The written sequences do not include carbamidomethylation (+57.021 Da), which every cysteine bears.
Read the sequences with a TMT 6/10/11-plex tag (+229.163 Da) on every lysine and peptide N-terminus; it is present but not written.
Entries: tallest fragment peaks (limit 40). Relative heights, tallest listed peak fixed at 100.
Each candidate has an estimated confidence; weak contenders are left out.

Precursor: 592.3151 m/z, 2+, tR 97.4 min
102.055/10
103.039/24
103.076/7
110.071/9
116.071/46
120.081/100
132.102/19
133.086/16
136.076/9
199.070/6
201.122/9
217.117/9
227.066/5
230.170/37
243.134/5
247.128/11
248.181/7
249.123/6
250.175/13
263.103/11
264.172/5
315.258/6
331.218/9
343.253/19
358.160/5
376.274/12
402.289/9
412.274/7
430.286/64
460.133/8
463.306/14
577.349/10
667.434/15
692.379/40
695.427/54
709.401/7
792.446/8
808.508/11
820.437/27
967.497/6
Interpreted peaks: 116.071 -> y1 +P | 217.117 -> y2 +T | 331.218 -> b1 +T | 430.286 -> b2 +V | 577.349 -> b3 +F | 692.379 -> b4 +D | 820.437 -> b5 +Q | 967.497 -> b6 +F | 412.274 -> b2-18 | 402.289 -> a2 | 792.446 -> a5 | 249.123 -> internal FT | 263.103 -> internal FD | 120.081 -> imm. F | 230.170 -> intact tag
Proposed peptide: TVFDQFTP
Assignment confidence: 99%
Modifications: only the fixed ones
Intensity explained: 56%
Backbone bonds with an ion: 7 of 7
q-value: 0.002
Organism: Equus caballus
Measured neutral mass: 1182.616 Da
Termini: one end was not made by the enzyme

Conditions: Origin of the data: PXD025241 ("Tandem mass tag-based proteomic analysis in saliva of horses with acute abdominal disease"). The sample material stems from Equus caballus. The sample: material: saliva; mixed conditions: acute abdominal disease and healthy horses with pooled internal standard. Protease for the digest: trypsin. Instrument used: Q Exactive Plus.